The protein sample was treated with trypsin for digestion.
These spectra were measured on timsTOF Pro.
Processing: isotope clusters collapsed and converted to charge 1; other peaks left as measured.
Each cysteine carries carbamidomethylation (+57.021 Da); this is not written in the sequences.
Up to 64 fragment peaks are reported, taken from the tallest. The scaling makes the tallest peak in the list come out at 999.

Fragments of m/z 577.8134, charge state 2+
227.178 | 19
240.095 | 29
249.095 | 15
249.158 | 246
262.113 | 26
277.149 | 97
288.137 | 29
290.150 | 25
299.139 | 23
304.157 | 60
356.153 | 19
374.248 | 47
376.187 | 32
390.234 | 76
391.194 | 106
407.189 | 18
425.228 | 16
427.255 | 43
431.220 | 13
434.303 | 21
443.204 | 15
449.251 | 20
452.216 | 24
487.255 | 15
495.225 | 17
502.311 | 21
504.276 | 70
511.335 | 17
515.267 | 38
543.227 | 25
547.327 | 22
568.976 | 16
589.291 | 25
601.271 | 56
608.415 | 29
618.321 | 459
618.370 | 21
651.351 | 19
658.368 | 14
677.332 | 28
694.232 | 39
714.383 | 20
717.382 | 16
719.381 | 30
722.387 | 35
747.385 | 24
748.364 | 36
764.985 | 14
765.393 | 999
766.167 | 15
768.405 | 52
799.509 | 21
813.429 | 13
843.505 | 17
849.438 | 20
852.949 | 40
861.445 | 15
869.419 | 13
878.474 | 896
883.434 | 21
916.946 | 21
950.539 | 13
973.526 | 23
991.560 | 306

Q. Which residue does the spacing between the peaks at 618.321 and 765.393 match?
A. They sit 147.072 apart, and that matches phenylalanine (F) (residue mass 147.068).

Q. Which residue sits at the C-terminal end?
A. Arginine, written R.

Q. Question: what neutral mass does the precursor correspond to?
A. 1153.612 Da. Working: subtract the proton mass 1.00728 from the m/z, then multiply by 2.

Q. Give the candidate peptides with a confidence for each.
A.
1. YLLFNLSER	0.99

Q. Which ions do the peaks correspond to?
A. 304.157 -> y2 +ER, 391.194 -> y3 +S, 504.276 -> y4 +L, 618.321 -> y5 +N, 765.393 -> y6 +F, 878.474 -> y7 +L, 991.560 -> y8 +L, 277.149 -> b2 +YL, 390.234 -> b3 +L, 651.351 -> b5 +FN, 487.255 -> y4-NH3, 747.385 -> y6-H2O, 748.364 -> y6-NH3, 861.445 -> y7-NH3, 431.220 -> y7-NH3++, 249.158 -> a2

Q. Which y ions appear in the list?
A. y2, y3, y4, y5, y6, y7 and y8.

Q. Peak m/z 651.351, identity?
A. m/z 651.351 is labelled b5, which refers to the first 5 residues (YLLFN), charge 1+.